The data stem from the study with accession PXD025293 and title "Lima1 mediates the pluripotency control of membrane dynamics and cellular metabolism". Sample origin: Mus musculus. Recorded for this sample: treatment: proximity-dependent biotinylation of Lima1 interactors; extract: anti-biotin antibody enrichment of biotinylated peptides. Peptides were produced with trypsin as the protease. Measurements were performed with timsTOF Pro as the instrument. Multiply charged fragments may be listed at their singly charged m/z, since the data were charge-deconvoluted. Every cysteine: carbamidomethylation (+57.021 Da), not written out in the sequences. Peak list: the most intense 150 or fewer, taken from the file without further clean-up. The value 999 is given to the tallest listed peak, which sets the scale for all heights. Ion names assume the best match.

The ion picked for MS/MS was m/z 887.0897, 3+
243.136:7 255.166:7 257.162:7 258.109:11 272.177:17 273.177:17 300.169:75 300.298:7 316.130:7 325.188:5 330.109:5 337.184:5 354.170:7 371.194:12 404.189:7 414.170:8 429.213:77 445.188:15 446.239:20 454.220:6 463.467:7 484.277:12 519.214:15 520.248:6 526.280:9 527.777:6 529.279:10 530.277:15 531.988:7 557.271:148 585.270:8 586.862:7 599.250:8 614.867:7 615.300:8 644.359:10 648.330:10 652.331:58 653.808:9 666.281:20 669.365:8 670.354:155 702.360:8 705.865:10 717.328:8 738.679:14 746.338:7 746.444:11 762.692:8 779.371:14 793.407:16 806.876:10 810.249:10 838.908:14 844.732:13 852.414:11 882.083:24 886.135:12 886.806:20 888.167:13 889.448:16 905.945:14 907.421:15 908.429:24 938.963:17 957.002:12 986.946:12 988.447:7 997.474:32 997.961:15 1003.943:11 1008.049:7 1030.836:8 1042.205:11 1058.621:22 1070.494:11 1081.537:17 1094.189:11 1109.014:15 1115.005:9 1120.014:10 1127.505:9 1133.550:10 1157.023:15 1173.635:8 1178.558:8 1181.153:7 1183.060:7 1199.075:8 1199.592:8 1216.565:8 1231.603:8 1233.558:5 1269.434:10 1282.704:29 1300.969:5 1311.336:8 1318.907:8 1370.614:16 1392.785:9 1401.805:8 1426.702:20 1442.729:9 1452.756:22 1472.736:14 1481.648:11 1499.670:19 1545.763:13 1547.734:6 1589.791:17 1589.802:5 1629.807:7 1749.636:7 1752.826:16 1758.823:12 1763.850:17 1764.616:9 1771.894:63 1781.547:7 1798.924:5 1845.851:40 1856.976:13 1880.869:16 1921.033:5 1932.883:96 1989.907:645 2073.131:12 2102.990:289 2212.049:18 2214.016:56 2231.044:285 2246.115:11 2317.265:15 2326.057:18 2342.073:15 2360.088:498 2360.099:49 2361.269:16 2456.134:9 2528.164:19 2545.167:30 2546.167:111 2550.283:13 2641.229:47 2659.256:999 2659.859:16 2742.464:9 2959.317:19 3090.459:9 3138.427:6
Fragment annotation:
| m/z | ion |
|---|---|
| 404.189 | y3 |
| 519.214 | y4 |
| 666.281 | y5 |
| 779.371 | y6 |
| 907.421 | y7 |
| 454.220 | y7(2+) |
| 1070.494 | y8 |
| 1233.558 | y9 |
| 1370.614 | y10 |
| 1758.823 | y13 |
| 1845.851 | y14 |
| 1932.883 | y15 |
| 1989.907 | y16 |
| 2102.990 | y17 |
| 2231.044 | y18 |
| 2360.099 | y19 |
| 2546.167 | y20 |
| 300.169 | b2 |
| 429.213 | b3 |
| 557.271 | b4 |
| 670.354 | b5 |
| 1426.702 | b12 |
| 1589.791 | b13 |
| 1752.826 | b14 |
| 1880.869 | b15 |
| 1481.648 | y11-NH3 |
| 986.946 | y16-NH3(2+) |
| 2214.016 | y18-NH3 |
| 2342.073 | y19-H2O |
| 2528.164 | y20-H2O |
| 1120.014 | b18-NH3(2+) |
| 272.177 | a2 |
| 529.279 | a4 |
| 2659.256 | precursor |
| 258.109 | int(EQ) |
| 316.130 | int(WE) |
| 371.194 | int(EQI) |
Call: IWEQIGSSFIQHYYQLFDNDR
Confidence: 99%
Alternatives: n/a
Formula: C123H171N31O36; Theoretical neutral mass: 2658.2503 Da; Precursor error: -1.1 ppm; Matched intensity: 64%; Bonds covered: 16 of 20; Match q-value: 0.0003; Protein: Nuclear transport factor 2 (Nutf2, P61971); Species: Mus musculus; Peptide ends: one end was not made by the enzyme